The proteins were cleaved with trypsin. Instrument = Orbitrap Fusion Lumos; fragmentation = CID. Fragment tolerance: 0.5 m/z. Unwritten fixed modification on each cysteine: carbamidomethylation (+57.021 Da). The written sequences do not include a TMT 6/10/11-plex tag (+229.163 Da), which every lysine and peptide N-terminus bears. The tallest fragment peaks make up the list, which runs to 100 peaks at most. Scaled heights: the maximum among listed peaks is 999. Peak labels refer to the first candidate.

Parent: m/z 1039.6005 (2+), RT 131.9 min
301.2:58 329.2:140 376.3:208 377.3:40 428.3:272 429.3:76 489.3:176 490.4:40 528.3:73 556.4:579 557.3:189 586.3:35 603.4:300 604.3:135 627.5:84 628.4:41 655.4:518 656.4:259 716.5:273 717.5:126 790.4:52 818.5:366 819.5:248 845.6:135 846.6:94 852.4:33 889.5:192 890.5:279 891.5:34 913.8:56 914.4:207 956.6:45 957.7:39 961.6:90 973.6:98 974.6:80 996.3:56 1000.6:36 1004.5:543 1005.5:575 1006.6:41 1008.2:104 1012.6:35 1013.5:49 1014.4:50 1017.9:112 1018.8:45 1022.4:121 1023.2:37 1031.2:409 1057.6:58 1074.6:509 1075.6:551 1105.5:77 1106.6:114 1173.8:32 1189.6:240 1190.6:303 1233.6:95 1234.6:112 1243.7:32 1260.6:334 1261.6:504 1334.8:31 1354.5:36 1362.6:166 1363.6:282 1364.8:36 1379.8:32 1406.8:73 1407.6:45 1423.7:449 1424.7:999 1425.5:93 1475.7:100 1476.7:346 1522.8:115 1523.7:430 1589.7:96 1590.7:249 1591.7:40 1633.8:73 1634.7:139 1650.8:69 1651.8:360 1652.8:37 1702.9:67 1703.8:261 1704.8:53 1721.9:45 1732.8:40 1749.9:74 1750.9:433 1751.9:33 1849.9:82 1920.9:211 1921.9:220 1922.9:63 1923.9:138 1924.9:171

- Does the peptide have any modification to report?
  No, none.

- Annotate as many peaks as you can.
  376.3 -> y1 +K, 489.3 -> y2 +L, 603.4 -> y3 +N, 716.5 -> y4 +I, 845.6 -> y5 +E, 973.6 -> y6 +Q, 1074.6 -> y7 +T, 1189.6 -> y8 +D, 1260.6 -> y9 +A, 1423.7 -> y10 +Y, 1522.8 -> y11 +V, 1650.8 -> y12 +Q, 1749.9 -> y13 +V, 329.2 -> b1 +V, 428.3 -> b2 +V, 556.4 -> b3 +Q, 655.4 -> b4 +V, 818.5 -> b5 +Y, 889.5 -> b6 +A, 1004.5 -> b7 +D, 1105.5 -> b8 +T, 1233.6 -> b9 +Q, 1362.6 -> b10 +E, 1475.7 -> b11 +I, 1589.7 -> b12 +N, 1702.9 -> b13 +L, 956.6 -> y6-NH3, 1057.6 -> y7-NH3, 1243.7 -> y9-NH3, 1406.8 -> y10-NH3, 1633.8 -> y12-NH3, 301.2 -> a1, 528.3 -> a3, 627.5 -> a4, 790.4 -> a5, 377.3 -> y1+i, 429.3 -> b2+i, 490.4 -> y2+i, 557.3 -> b3+i, 604.3 -> y3+i, 656.4 -> b4+i, 717.5 -> y4+i, 819.5 -> b5+i, 846.6 -> y5+i, 1407.6 -> y10-NH3+i

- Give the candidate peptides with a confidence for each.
  VVQVYADTQEINLK - firm, 99%